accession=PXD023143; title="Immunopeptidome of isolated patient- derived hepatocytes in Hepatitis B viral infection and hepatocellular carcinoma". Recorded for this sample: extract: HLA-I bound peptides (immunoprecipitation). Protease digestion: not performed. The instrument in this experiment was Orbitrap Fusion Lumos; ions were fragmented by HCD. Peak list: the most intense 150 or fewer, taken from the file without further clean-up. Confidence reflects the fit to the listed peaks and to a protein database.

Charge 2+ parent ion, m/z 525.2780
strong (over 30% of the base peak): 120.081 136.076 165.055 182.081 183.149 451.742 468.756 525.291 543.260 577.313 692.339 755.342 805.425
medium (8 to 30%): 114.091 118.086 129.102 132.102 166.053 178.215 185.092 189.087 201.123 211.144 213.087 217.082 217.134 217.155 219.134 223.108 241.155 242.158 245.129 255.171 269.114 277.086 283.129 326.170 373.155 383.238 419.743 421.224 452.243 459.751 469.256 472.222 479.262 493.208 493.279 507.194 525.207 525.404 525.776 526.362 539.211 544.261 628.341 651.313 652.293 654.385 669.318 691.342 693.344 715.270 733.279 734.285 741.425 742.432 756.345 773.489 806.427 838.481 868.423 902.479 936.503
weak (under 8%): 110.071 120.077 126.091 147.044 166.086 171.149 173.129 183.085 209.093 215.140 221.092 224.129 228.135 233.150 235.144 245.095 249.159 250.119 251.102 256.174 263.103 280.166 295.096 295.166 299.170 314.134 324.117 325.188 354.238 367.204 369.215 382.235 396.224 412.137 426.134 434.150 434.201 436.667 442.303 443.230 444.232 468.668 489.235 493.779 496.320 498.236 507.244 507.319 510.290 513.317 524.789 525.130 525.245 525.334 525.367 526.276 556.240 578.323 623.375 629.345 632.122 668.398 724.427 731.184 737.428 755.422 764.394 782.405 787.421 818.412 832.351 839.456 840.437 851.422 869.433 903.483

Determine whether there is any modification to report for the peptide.
Yes, the peptide carries oxidation on M9.

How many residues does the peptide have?
Length: 9 residues.

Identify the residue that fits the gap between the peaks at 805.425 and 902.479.
It works out to 97.054, which fits proline (P) (residue mass 97.053).

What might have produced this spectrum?
FPLDGVVRM(+15.99) - 99%

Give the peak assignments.
166.053,y1
421.224,y3
577.313,y5
692.339,y6
805.425,y7
902.479,y8
451.742,y8^2
245.129,b2
513.317,y5-CH4SO
628.341,y6-CH4SO
741.425,y7-CH4SO
787.421,y7-H2O
838.481,y8-CH4SO
419.743,y8-CH4SO^2
443.230,y8-NH3^2
217.134,a2
493.279,p-CH4SO^2
326.170,internal PLD
120.081,immonium F
452.243,y8^2+i
493.779,p-CH4SO^2+i
629.345,y6-CH4SO+i
693.344,y6+i
742.432,y7-CH4SO+i
806.427,y7+i
903.483,y8+i

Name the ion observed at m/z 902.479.
The peak at m/z 902.479 is y8: the last 8 residues (PLDGVVRM), charge 1+.